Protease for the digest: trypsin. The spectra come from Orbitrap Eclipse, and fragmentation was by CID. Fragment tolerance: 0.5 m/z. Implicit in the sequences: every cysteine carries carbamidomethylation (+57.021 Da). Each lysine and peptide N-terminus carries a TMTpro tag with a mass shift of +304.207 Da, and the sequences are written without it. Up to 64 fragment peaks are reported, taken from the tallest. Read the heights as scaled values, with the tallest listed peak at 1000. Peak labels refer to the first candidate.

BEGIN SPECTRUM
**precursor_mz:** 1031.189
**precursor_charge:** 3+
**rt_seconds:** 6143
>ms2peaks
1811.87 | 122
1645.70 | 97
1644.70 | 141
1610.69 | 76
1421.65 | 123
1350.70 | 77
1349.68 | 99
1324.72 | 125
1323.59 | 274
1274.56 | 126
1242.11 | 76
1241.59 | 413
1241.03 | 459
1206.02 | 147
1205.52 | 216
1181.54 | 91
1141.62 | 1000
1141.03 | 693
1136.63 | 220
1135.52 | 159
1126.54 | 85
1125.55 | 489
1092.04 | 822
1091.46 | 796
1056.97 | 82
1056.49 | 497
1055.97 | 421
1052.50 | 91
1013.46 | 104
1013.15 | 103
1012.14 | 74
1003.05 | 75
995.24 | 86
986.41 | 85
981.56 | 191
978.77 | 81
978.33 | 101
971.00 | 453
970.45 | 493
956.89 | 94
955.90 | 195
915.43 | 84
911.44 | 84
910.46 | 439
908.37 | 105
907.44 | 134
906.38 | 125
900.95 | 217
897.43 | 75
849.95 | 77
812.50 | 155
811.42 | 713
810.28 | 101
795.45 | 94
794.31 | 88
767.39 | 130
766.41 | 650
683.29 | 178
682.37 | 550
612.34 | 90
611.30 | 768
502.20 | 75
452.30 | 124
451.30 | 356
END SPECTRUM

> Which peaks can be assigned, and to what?
- y(1), 451.30
- y(2), 611.30
- y(3), 682.37
- y(4), 811.42
- y(5), 910.46
- y(6), 981.56
- y(7), 1052.50
- y(8), 1181.54
- b(5), 766.41
- b(7), 978.33
- b(8), 1125.55
- b(10), 1323.59
- b(13)^2+, 849.95
- b(14), 1811.87
- b(14)^2+, 906.38
- b(15)^2+, 955.90
- b(17)^2+, 1056.49
- b(18)^2+, 1092.04
- b(19)^2+, 1141.03
- b(20)^2+, 1206.02
- b(21)^2+, 1241.03
- y(4)-NH3, 794.31
- b(14)-H2O^2+, 897.43
- y(2) M+1, 612.34
- y(3) M+1, 683.29
- b(5) M+1, 767.39
- y(4) M+1, 812.50
- y(5) M+1, 911.44
- b(8) M+1, 1126.54
- b(10) M+1, 1324.72

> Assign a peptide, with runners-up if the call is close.
FGAGEPDFPTPDYIVEAAVEACK
Chance of being right: 99%
Other candidates: n/a

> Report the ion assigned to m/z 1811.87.
The annotation at m/z 1811.87 is b(14), which stands for the first 14 residues (FGAGEPDFPTPDYI), charge 1+.

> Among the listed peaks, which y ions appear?
y1, y2, y3, y4, y5, y6, y7 and y8.

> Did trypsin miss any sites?
It has none.